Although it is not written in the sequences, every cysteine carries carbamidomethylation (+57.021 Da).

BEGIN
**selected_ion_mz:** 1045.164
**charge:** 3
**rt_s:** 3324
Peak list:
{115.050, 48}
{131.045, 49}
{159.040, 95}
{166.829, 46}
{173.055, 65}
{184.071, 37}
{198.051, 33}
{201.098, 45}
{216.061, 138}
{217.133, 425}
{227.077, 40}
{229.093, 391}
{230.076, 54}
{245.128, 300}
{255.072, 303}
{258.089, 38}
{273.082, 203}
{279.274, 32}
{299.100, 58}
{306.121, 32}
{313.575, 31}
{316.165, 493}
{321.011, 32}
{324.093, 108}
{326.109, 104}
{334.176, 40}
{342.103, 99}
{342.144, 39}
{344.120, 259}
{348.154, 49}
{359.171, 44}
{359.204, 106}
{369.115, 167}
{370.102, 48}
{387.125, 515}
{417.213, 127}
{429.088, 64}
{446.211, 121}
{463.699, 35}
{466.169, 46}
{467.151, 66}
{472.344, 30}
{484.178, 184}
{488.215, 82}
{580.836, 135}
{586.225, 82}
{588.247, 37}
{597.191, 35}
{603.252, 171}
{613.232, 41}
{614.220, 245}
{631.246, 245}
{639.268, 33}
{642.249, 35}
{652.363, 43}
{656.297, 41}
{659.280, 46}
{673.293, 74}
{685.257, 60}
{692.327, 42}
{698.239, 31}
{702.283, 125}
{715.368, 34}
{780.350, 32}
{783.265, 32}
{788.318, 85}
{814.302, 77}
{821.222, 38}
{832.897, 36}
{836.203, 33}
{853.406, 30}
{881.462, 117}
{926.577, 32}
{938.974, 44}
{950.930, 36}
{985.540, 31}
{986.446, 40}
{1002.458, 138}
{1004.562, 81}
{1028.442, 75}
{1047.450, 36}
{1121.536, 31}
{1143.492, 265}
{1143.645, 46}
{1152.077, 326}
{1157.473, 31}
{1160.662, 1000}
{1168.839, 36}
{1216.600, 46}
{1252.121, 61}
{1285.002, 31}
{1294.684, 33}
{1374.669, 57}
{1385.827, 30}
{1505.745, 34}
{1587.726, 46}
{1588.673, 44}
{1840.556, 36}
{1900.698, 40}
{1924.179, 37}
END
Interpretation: (+43.01)-DGGNPFAEPSELDNPFQDPAVIQHRPSR
Est. probability: 0.90
Formula: C135H201N41O46; Intensity explained: 66%; Protein's organism: Homo sapiens; Observed mass: 3132.470 Da; Residues whose order the peaks leave open: P9-L12, N14-D18, P19-Q23, H24-R25, P26-R28
Peak labels: 115.050 -> internal GG, 131.045 -> a1+, 159.040 -> b1+, 198.051 -> b2-H2O+, 216.061 -> b2+, 217.133 -> internal PF-CO, 229.093 -> internal GGN, 230.076 -> internal DN, 245.128 -> internal PF, 255.072 -> b3-H2O+, 273.082 -> b3+, 316.165 -> internal PFA, 348.154 -> internal FAE, 359.171 -> internal NPF, 359.204 -> y3+, 369.115 -> b4-H2O+, 370.102 -> b4-NH3+, 387.125 -> b4+, 466.169 -> b5-H2O+, 467.151 -> b5-NH3+, 484.178 -> b5+, 488.215 -> internal PFQD, 580.836 -> y10++, 603.252 -> a6+, 613.232 -> b6-H2O+, 614.220 -> b6-NH3+, 631.246 -> b6+, 652.363 -> y5+, 685.257 -> b7-NH3+, 702.283 -> b7+, 814.302 -> b8-NH3+, 881.462 -> y15++, 938.974 -> y16++, 1143.645 -> y10-NH3+, 1152.077 -> y20++, 1160.662 -> y10+, 1216.600 -> y21++, 1252.121 -> y22++

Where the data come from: In terms of species, the sample is from Homo sapiens. Conditions of this sample: clinical group: histologically normal; time: adult; material: CD4+ T cells; extract: basic reversed-phase peptide fractionation; method: basic reversed-phase fractionation, LTQ Orbitrap Velos; fraction: 04. Enzyme: trypsin. Fragmentation | HCD.